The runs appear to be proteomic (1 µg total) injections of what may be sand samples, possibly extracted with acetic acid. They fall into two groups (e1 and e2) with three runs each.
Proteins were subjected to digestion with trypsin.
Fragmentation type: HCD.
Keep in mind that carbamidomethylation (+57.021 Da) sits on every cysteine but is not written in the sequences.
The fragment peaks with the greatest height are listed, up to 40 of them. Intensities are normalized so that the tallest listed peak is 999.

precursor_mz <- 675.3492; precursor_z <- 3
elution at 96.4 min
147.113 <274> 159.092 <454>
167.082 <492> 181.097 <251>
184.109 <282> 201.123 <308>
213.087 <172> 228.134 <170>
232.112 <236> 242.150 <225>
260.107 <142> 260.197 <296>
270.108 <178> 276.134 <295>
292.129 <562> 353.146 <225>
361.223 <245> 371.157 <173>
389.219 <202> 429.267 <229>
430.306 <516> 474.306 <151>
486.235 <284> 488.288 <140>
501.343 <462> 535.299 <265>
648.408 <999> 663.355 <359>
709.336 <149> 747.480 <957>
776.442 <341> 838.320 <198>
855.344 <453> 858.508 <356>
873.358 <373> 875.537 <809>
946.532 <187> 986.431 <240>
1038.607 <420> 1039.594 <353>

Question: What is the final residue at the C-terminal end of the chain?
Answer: The residue is lysine (K).

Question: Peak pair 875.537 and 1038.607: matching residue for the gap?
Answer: The gap is 163.070, which matches tyrosine (Y), residue mass 163.063.

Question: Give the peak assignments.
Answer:
147.113 → y1
260.197 → y2
430.306 → y4
501.343 → y5
648.408 → y6
747.480 → y7
875.537 → y8
1038.607 → y9
260.107 → b2
873.358 → b8
986.431 → b9
858.508 → y8-NH3
855.344 → b8-H2O
232.112 → a2
213.087 → int PD
228.134 → int QV
242.150 → int AGL
270.108 → int PDG
276.134 → int FAG
292.129 → int YQ
371.157 → int PDGT
389.219 → int FAGL
159.092 → imm(W)

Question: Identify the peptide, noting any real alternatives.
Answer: QMPDGTWGLYQVFAGLIK - almost certain, 99%

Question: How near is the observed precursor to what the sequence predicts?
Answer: Using the theoretical m/z of 675.3485, one obtains an error of +1.0 ppm.